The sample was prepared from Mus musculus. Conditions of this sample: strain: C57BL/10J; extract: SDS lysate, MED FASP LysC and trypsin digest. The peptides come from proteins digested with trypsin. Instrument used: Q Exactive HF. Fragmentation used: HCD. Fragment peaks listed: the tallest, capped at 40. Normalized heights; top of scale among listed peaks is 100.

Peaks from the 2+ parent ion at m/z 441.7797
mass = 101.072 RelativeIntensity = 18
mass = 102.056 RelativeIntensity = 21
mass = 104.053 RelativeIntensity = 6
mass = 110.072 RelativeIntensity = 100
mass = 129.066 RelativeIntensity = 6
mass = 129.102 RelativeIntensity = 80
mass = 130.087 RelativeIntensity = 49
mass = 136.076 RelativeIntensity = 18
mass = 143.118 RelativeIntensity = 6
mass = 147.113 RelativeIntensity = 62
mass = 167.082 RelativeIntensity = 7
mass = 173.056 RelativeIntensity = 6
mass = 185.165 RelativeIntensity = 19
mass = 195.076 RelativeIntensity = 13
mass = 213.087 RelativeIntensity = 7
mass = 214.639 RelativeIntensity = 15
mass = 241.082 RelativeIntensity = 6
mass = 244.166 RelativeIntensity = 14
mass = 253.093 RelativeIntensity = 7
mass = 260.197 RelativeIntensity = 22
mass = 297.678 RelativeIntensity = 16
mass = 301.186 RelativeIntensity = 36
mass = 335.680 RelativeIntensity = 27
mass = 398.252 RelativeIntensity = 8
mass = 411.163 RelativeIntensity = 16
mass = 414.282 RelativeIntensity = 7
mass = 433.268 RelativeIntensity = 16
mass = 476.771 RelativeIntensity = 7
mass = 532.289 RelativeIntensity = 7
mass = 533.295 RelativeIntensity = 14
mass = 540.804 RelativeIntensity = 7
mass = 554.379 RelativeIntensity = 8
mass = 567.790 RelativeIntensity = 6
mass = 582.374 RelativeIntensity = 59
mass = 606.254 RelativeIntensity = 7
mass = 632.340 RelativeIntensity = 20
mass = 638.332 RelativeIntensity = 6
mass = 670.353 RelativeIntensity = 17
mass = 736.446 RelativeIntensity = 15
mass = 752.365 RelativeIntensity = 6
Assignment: QRILAPGK
Confidence: very likely
Lower-ranked matches: nothing close
Modifications: none
Share of listed intensity explained: 45%
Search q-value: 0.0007
From protein: Vesicular glutamate transporter 2 (Slc17a6, Q8BLE7)
Protein's organism: Mus musculus
Precursor neutral mass: 881.545 Da
Residues whose order the peaks leave open: Q1-I3, L4-A5, P6-G7
Identified fragments:
101.072 → a1
129.102 → y1-H2O
130.087 → y1-NH3
147.113 → y1
301.186 → y3
398.252 → b3
433.268 → precursor-NH3++
554.379 → a5
582.374 → b5
736.446 → b7